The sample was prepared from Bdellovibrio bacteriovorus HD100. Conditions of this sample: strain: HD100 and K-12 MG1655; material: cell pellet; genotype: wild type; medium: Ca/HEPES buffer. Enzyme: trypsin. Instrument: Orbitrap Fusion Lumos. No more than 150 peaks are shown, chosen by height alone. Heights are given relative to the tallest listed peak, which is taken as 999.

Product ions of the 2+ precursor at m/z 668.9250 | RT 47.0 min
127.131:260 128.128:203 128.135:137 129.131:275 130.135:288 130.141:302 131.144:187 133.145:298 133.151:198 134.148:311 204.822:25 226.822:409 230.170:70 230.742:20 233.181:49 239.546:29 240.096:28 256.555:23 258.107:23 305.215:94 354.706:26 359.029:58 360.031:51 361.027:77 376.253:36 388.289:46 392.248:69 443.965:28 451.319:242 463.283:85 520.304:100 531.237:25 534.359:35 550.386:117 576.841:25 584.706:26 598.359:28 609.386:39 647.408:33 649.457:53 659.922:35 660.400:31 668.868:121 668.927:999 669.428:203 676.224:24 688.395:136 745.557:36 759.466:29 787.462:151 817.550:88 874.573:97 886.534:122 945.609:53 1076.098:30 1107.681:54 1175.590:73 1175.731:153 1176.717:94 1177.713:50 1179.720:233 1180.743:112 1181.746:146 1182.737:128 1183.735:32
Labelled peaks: 127.131 [reporter ion]; 128.128 [reporter ion]; 128.135 [reporter ion]; 129.131 [reporter ion]; 130.135 [reporter ion]; 130.141 [reporter ion]; 131.144 [reporter ion]; 133.145 [reporter ion]; 133.151 [reporter ion]; 134.148 [reporter ion]; 305.215 [cleaved tag]; 392.248 [b1]; 451.319 [y1]; 463.283 [b2]; 520.304 [b3]; 550.386 [y2]; 649.457 [y3]; 659.922 [parent-18^2]; 660.400 [a5]; 668.927 [parent^2]; 669.428 [parent^2+i]; 688.395 [b5]; 759.466 [a6]; 787.462 [b6]; 817.550 [y5]; 874.573 [y6]; 886.534 [b7]; 945.609 [y7]
Top candidate: [+304.2071]-SAGPAVVK[+304.2071] (confidence 99%)
Formula: C48[13C]14H107N11[15N]4O16
Theoretical neutral mass: 1335.8371 Da
Matched intensity: 67%
Bonds covered: 6 of 7
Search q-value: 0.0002
Protein: Small ribosomal subunit protein uS2 (rpsB, Q6MGY6)
Protein's organism: Bdellovibrio bacteriovorus
Measured neutral mass: 1335.835 Da